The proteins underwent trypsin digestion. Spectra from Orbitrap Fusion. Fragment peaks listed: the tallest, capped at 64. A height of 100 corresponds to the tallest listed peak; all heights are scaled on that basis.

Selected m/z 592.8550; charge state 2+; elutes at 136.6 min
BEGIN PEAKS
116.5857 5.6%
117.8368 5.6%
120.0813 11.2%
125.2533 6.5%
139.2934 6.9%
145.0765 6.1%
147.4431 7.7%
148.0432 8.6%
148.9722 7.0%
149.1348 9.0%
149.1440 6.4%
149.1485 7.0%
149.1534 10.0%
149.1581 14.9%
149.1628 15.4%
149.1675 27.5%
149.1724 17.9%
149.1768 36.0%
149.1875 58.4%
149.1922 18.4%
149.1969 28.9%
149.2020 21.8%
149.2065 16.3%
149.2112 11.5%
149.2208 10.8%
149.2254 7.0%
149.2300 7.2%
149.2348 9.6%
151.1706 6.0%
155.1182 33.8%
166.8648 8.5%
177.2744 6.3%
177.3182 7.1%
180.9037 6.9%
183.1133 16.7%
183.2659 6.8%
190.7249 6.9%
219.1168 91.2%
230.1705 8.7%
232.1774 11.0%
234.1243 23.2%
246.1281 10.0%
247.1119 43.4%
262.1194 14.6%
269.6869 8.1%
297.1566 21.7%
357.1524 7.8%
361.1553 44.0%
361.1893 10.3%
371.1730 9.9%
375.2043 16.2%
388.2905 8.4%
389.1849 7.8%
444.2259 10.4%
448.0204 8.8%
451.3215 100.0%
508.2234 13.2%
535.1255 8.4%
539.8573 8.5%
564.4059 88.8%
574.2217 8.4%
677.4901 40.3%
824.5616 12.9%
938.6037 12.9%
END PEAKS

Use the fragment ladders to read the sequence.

Precursor m/z = 592.8550, charge = 2+, neutral mass = 1183.695 Da.

y series, C-terminal residue first, counted from water plus a proton (19.018):
y1 451.3215: +432.3037 = K(+304.21)
y2 564.4059: +113.0844 = L/I
y3 677.4901: +113.0842 = L/I
y4 824.5616: +147.0715 = F
y5 938.6037: +114.0421 = N
Last y ion to whole peptide (MH+): 246.10 = a gap that fits M(+15.99) + V (order open)

b series read N-terminus first; origin at a proton (1.007):
b2 247.1119: +246.1046 = a gap that fits M(+15.99) + V (order open)
b3 361.1553: +114.0434 = N
b4 508.2234: +147.0681 = F
Delta mass, final b ion to full peptide (MH+ minus water): 658.47 = an unresolved gap

Reading, N- to C-terminus: [246.1046]NFLLK[+304.2071] (unresolved stretches are given as masses). I and L are not distinguished.

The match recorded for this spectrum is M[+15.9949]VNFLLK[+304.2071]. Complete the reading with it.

246.1046 Da is M[+15.9949]V, whose residues add up to 246.104.
The whole peptide comes to 1183.696 Da, against 1183.695 measured.

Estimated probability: 99%
Ions assigned: imm F = 120.0813; b2-CH4SO = 183.1133; a2 = 219.1168; b2 = 247.1119; b3-CH4SO = 297.1566; b3 = 361.1553; int VNF = 361.1893; int NFL = 375.2043; b4-CH4SO = 444.2259; y1 = 451.3215; b4 = 508.2234; y2 = 564.4059; y3 = 677.4901; y4 = 824.5616; y5 = 938.6037